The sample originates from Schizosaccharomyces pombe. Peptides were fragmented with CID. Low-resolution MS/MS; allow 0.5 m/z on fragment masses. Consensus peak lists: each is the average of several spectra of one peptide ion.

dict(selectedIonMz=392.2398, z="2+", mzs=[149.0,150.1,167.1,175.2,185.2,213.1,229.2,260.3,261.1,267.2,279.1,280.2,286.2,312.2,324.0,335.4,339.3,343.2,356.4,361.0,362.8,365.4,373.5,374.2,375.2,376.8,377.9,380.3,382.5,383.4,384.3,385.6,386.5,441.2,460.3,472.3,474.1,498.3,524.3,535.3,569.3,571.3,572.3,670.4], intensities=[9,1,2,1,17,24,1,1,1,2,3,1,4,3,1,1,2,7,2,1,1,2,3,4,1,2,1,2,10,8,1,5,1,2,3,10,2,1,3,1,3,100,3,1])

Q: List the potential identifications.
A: IVVEPAR, probability 0.98

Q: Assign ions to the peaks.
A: 571.3 -> y5, 213.1 -> b2, 185.2 -> a2, 472.3 -> y4, 343.2 -> y3, 286.2 -> y5(2+), 572.3 -> y5 iso1, 312.2 -> b3, 441.2 -> b4